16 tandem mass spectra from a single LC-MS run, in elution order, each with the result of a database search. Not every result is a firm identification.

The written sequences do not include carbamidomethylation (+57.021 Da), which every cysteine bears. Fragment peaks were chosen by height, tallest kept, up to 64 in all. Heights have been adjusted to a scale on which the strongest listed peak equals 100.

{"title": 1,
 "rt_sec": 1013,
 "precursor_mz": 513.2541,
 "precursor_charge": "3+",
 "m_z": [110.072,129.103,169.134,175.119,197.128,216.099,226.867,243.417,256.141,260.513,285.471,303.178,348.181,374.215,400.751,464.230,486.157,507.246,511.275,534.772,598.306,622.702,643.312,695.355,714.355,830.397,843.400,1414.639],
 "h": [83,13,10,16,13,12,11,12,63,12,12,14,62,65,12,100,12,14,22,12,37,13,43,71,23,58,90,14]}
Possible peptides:
#1 SNLRGDAEPSHAGAR	99%
Cleavages seen: 8 of 14
Organism: Toxoplasma gondii
Neutral mass: 1536.740 Da
Interpreted peaks: 175.119 = y1 | 303.178 = y3 | 374.215 = y4 | 511.275 = y5 | 256.141 = y5^2+ | 598.306 = y6 | 695.355 = y7 | 348.181 = y7^2+ | 643.312 = b6 | 714.355 = b7 | 843.400 = b8 | 507.246 = p-H2O^3+ | 110.072 = imm H

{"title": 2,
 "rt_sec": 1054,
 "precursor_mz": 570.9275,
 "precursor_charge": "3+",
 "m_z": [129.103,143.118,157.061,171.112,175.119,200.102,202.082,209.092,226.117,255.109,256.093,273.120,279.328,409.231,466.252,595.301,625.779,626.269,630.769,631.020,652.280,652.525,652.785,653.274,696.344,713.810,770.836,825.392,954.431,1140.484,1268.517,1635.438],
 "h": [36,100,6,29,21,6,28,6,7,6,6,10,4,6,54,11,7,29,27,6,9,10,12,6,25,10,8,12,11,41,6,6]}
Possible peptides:
#1 AVNSAQGEEETEGPHR	99%
Cleavages seen: 10 of 15
Organism: Toxoplasma gondii
Neutral mass: 1709.761 Da
Interpreted peaks: 175.119 = y1 | 409.231 = y3 | 466.252 = y4 | 595.301 = y5 | 696.344 = y6 | 825.392 = y7 | 954.431 = y8 | 1140.484 = y10 | 713.810 = y13^2+ | 770.836 = y14^2+ | 171.112 = b2 | 625.779 = y11-H2O^2+ | 626.269 = y11-NH3^2+ | 143.118 = a2 | 200.102 = int. AQ | 202.082 = int. NS | 255.109 = int. NSA-H2O | 273.120 = int. NSA

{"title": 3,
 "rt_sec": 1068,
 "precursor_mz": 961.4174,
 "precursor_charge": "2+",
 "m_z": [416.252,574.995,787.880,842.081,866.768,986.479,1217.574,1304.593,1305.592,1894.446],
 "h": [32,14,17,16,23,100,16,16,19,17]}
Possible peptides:
#1 AGEDSASSSGSPPDSSSPATK	60%
Neutral mass: 1920.820 Da
Interpreted peaks: 416.252 = y4 | 986.479 = y10 | 1217.574 = y13 | 1304.593 = y14 | 1305.592 = y14 isotope

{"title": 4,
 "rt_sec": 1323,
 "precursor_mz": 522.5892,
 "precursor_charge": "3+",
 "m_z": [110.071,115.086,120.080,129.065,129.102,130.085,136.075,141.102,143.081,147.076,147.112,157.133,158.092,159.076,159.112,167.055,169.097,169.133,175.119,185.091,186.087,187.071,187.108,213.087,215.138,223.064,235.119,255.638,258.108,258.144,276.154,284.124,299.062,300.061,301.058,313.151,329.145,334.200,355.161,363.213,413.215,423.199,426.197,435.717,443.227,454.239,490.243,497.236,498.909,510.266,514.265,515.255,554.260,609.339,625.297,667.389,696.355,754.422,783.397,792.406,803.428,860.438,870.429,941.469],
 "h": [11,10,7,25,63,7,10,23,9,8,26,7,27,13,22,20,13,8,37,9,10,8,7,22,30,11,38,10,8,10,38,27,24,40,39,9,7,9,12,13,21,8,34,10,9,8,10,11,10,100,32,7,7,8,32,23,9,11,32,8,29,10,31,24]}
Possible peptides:
#1 APDAAAQASSSVPHKE	99%
Cleavages seen: 14 of 15
Organism: Toxoplasma gondii
Neutral mass: 1564.746 Da
Interpreted peaks: 276.154 = y2 | 413.215 = y3 | 510.266 = y4 | 255.638 = y4^2+ | 609.339 = y5 | 696.355 = y6 | 783.397 = y7 | 870.429 = y8 | 435.717 = y8^2+ | 941.469 = y9 | 498.909 = y15^3+ | 169.097 = b2 | 284.124 = b3 | 355.161 = b4 | 426.197 = b5 | 497.236 = b6 | 625.297 = b7 | 258.144 = y2-H2O | 141.102 = a2 | 258.108 = int. DAA | 329.145 = int. DAAA | 363.213 = int. PHK | 554.260 = int. PDAAAQ | 110.071 = imm H

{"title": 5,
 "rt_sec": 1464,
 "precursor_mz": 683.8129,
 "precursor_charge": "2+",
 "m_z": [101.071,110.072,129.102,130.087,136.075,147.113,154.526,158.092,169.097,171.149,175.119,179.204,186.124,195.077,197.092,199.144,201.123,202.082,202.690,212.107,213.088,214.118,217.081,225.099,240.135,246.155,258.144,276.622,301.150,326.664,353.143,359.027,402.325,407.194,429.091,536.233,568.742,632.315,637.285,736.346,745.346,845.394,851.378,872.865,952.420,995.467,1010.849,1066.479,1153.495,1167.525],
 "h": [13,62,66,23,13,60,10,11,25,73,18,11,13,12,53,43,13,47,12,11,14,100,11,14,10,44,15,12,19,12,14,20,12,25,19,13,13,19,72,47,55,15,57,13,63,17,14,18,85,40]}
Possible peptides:
#1 VNSNTDVTEMEK	99%
Cleavages seen: 9 of 11
Organism: Toxoplasma gondii
Neutral mass: 1365.611 Da
Interpreted peaks: 147.113 = y1 | 407.194 = y3 | 536.233 = y4 | 637.285 = y5 | 736.346 = y6 | 851.378 = y7 | 952.420 = y8 | 1066.479 = y9 | 1153.495 = y10 | 214.118 = b2 | 301.150 = b3 | 129.102 = y1-H2O | 130.087 = y1-NH3 | 258.144 = y2-H2O | 568.742 = y10-NH3^2+ | 197.092 = b2-NH3 | 186.124 = a2 | 201.123 = int. VT | 202.082 = int. NS | 217.081 = int. TD

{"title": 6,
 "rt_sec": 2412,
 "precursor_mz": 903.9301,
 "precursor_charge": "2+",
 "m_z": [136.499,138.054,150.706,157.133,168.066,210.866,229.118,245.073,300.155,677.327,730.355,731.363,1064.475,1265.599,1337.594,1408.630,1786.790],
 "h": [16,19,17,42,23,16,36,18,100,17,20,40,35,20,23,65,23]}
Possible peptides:
#1 DLAVASSVCDESVEAVR	90%
Cleavages seen: 5 of 16
Organism: Toxoplasma gondii
Neutral mass: 1805.846 Da
Interpreted peaks: 1064.475 = y9 | 1337.594 = y12 | 1408.630 = y13 | 229.118 = b2 | 300.155 = b3

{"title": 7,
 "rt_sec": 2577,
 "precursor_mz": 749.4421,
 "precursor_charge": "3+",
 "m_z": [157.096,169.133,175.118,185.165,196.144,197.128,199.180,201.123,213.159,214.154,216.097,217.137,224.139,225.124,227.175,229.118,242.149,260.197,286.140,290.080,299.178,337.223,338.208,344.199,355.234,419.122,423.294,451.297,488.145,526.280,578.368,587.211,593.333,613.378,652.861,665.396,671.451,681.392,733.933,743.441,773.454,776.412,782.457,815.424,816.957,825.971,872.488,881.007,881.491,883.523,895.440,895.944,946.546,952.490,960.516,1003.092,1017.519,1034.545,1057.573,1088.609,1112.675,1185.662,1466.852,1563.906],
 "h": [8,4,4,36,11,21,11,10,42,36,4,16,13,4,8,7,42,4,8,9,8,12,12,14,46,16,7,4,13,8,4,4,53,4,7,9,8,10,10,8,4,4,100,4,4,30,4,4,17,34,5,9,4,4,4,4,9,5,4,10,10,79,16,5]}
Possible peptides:
#1 QLLIQSPPGTVTKPDAVQIIK	90%
Cleavages seen: 9 of 20
Organism: Toxoplasma gondii
Neutral mass: 2245.304 Da
Interpreted peaks: 260.197 = y2 | 671.451 = y6 | 883.523 = y8 | 1112.675 = y10 | 1466.852 = y14 | 733.933 = y14^2+ | 1563.906 = y15 | 782.457 = y15^2+ | 825.971 = y16^2+ | 946.546 = y18^2+ | 1003.092 = y19^2+ | 242.149 = b2 | 355.234 = b3 | 773.454 = y15-H2O^2+ | 881.007 = y17-H2O^2+ | 881.491 = y17-NH3^2+ | 224.139 = b2-H2O | 225.124 = b2-NH3 | 337.223 = b3-H2O | 338.208 = b3-NH3 | 451.297 = b4-NH3 | 578.368 = b5-H2O | 665.396 = b6-H2O | 214.154 = a2 | 743.441 = p-H2O^3+ | 199.180 = int. LL-CO | 201.123 = int. TV | 216.097 = int. QS | 227.175 = int. LL | 286.140 = int. DAV

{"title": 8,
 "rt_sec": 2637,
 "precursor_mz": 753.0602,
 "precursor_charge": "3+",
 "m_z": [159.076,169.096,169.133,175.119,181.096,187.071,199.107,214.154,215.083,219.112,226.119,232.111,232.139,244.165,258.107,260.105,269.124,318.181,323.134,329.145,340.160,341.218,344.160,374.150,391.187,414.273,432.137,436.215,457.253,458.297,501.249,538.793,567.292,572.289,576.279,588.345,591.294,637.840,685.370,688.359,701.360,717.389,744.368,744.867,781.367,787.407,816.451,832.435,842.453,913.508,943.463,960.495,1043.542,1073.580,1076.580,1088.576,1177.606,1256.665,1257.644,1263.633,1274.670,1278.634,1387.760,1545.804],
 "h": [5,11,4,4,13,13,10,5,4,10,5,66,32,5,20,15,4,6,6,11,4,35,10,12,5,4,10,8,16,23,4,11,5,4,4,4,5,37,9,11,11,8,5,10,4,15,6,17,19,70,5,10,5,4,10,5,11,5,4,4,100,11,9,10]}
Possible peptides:
#1 CVNGPALSAIPTYPVEIKDGR	99%
Cleavages seen: 13 of 20
Organism: Toxoplasma gondii
Neutral mass: 2256.159 Da
Interpreted peaks: 175.119 = y1 | 232.139 = y2 | 588.345 = y5 | 717.389 = y6 | 816.451 = y7 | 913.508 = y8 | 457.253 = y8^2+ | 1076.580 = y9 | 538.793 = y9^2+ | 1177.606 = y10 | 1274.670 = y11 | 637.840 = y11^2+ | 1387.760 = y12 | 1545.804 = y14 | 260.105 = b2 | 374.150 = b3 | 1256.665 = y11-H2O | 1257.644 = y11-NH3 | 685.370 = y12-H2O^2+ | 781.367 = b8-H2O | 232.111 = a2 | 159.076 = int. SA | 169.096 = int. PA | 181.096 = int. PT-H2O | 199.107 = int. PT | 226.119 = int. GPA | 269.124 = int. NGP | 340.160 = int. NGPA

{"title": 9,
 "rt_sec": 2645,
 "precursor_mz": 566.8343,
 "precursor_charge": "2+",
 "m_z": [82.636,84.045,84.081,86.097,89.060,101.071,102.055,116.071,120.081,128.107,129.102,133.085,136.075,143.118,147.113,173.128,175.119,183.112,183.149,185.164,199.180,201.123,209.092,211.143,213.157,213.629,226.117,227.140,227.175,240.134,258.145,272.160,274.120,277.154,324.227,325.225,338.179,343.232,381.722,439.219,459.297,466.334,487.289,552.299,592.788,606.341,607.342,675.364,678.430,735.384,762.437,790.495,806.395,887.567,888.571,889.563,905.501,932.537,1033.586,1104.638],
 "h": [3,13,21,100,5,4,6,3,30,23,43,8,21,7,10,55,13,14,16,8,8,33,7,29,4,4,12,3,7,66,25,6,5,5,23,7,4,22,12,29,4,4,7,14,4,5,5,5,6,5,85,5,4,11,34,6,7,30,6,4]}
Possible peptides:
#1 VTGLPLLYEK	99%
Cleavages seen: 7 of 9
Organism: Toxoplasma gondii
Neutral mass: 1131.654 Da
Interpreted peaks: 147.113 = y1 | 439.219 = y3 | 552.299 = y4 | 762.437 = y6 | 381.722 = y6^2+ | 932.537 = y8 | 1033.586 = y9 | 201.123 = b2 | 258.145 = b3 | 129.102 = y1-H2O | 183.112 = b2-H2O | 240.134 = b3-H2O | 173.128 = a2 | 183.149 = int. LP-CO | 199.180 = int. LL-CO | 211.143 = int. LP | 227.175 = int. LL | 272.160 = int. TGL | 277.154 = int. LY | 324.227 = int. LPL | 487.289 = int. PLLY | 84.045 = imm E-H2O | 84.081 = imm K-NH3 | 86.097 = imm L/I | 102.055 = imm E | 136.075 = imm Y

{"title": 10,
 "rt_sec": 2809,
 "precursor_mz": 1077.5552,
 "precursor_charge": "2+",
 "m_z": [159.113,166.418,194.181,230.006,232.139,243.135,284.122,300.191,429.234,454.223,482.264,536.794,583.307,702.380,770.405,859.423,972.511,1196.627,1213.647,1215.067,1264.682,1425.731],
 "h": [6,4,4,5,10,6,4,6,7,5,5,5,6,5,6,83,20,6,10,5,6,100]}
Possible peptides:
#1 SVIEATQPDQLLPLGSTGDGR	90%
Cleavages seen: 7 of 20
Organism: Toxoplasma gondii
Neutral mass: 2153.096 Da
Interpreted peaks: 232.139 = y2 | 859.423 = y9 | 972.511 = y10 | 1213.647 = y12 | 1425.731 = y14 | 300.191 = b3 | 429.234 = b4 | 1196.627 = y12-NH3 | 482.264 = b5-H2O | 583.307 = b6-H2O | 159.113 = a2 | 243.135 = int. IE

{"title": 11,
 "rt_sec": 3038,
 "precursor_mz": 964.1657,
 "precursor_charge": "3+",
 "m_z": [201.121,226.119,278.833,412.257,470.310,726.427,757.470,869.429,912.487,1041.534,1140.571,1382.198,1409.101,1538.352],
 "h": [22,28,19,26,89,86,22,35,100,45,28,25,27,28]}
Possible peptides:
#1 GLQLLEAGELEPQVEGSVEGEGQAPVVR	60%
Neutral mass: 2889.475 Da
Interpreted peaks: 470.310 = y4 | 726.427 = y7 | 912.487 = y9 | 1041.534 = y10 | 412.257 = b4 | 226.119 = int. PQ

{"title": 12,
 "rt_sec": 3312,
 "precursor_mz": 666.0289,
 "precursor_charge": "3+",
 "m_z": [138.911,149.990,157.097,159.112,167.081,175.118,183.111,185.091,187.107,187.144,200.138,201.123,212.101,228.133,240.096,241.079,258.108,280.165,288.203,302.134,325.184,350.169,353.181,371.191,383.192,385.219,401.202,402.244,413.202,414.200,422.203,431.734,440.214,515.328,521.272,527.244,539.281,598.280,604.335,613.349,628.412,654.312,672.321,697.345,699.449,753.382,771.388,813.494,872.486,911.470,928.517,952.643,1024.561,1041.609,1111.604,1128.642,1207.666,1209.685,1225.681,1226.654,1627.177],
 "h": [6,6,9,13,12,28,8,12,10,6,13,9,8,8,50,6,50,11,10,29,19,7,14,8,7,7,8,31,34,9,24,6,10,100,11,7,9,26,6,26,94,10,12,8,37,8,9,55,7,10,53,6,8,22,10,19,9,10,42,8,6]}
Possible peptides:
#1 EQISVDVPSLDNAILNIR	99%
Cleavages seen: 14 of 17
Organism: Toxoplasma gondii
Neutral mass: 1995.065 Da
Interpreted peaks: 175.118 = y1 | 288.203 = y2 | 402.244 = y3 | 515.328 = y4 | 628.412 = y5 | 699.449 = y6 | 813.494 = y7 | 928.517 = y8 | 1041.609 = y9 | 1128.642 = y10 | 1225.681 = y11 | 613.349 = y11^2+ | 258.108 = b2 | 371.191 = b3 | 672.321 = b6 | 771.388 = b7 | 385.219 = y3-NH3 | 1024.561 = y9-NH3 | 1111.604 = y10-NH3 | 1207.666 = y11-H2O | 604.335 = y11-H2O^2+ | 240.096 = b2-H2O | 241.079 = b2-NH3 | 353.181 = b3-H2O | 440.214 = b4-H2O | 539.281 = b5-H2O | 654.312 = b6-H2O | 753.382 = b7-H2O | 157.097 = int. PS-CO | 159.112 = int. SV-CO | 167.081 = int. PS-H2O | 183.111 = int. IS-H2O | 185.091 = int. PS | 187.107 = int. SV | 200.138 = int. LN-CO | 201.123 = int. IS | 228.133 = int. LN | 302.134 = int. SVD | 401.202 = int. SVDV | 413.202 = int. PSLD | 414.200 = int. LDNA | 527.244 = int. PSLDN | 598.280 = int. PSLDNA

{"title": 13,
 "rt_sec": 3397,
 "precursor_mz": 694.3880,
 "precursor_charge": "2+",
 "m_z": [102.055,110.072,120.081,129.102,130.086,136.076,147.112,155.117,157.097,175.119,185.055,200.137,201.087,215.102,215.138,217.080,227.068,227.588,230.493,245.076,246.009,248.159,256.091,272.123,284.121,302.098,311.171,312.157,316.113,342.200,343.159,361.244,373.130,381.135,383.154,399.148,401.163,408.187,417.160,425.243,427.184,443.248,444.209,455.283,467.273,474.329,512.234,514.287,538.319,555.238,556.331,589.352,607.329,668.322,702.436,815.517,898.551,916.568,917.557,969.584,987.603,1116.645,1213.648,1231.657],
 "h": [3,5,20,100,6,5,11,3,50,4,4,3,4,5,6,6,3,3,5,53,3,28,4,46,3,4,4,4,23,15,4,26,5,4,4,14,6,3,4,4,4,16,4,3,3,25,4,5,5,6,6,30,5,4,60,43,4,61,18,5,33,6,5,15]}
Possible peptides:
#1 RNWQTLDILTK	99%
Cleavages seen: 7 of 10
Organism: Toxoplasma gondii
Neutral mass: 1386.761 Da
Interpreted peaks: 147.112 = y1 | 248.159 = y2 | 361.244 = y3 | 474.329 = y4 | 589.352 = y5 | 702.436 = y6 | 1231.657 = y10 | 129.102 = y1-H2O | 130.086 = y1-NH3 | 1213.648 = y10-H2O | 607.329 = y10-H2O^2+ | 668.322 = b5-H2O | 342.200 = int. LDI | 443.248 = int. TLDI | 455.283 = int. LDIL

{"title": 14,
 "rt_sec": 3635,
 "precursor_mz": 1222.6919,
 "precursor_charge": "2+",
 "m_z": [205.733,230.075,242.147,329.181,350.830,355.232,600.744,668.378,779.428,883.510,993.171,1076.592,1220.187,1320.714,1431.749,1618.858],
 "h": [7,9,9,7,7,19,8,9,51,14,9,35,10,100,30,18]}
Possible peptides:
#1 ILQISSLAGLQPFPSLPVYSSVK	90%
Cleavages seen: 6 of 22
Organism: Toxoplasma gondii
Neutral mass: 2443.369 Da
Interpreted peaks: 779.428 = y7 | 1076.592 = y10 | 1320.714 = y12 | 1618.858 = y15 | 355.232 = b3 | 883.510 = b9 | 1431.749 = y13-NH3 | 242.147 = int. LQ | 329.181 = int. QIS

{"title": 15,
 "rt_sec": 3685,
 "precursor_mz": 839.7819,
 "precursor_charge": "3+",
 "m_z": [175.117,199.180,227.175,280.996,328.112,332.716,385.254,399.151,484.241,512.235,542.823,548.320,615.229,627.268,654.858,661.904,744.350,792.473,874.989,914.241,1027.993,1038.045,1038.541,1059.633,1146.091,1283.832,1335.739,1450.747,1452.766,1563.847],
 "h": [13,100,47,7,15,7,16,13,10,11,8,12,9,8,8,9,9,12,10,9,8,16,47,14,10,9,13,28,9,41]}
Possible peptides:
#1 IITDPDDAIIDFEGVINKYPLR	90%
Cleavages seen: 9 of 21
Organism: Toxoplasma gondii
Neutral mass: 2516.324 Da
Interpreted peaks: 175.117 = y1 | 385.254 = y3 | 548.320 = y4 | 1059.633 = y9 | 1335.739 = y11 | 1450.747 = y12 | 1563.847 = y13 | 1038.045 = y18^2+ | 1146.091 = y20^2+ | 227.175 = b2 | 199.180 = a2 | 328.112 = int. DPD | 399.151 = int. PDDA | 512.235 = int. PDDAI

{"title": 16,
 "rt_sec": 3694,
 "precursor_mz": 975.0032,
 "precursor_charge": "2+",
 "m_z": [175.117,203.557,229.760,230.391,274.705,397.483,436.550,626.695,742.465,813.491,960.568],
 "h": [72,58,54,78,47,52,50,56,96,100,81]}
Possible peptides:
#1 TLGSCNNELFAPLLMLR	90%
Cleavages seen: 4 of 16
Organism: Toxoplasma gondii
Neutral mass: 1947.992 Da
Interpreted peaks: 175.117 = y1 | 742.465 = y6 | 813.491 = y7 | 960.568 = y8

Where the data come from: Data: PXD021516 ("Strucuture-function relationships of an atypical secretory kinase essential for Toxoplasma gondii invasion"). The sample was prepared from Toxoplasma gondii GT1. Toxoplasma gondii tachyzoites with the rhoptry kinase RON13 knocked down were compared with parental parasites. RON4 was immunoprecipitated and analysed by mass spectrometry to study the RON complex. The study aims to show how RON13 affects phosphorylation and invasion. RON4 immunoprecipitate run into SDS-PAGE gel, in-gel trypsin digestion, nanoLC (Easy nLC 1000, C18) on Q Exactive Plus Orbitrap. Proteolytic enzyme: trypsin. Instrument | Q Exactive Plus.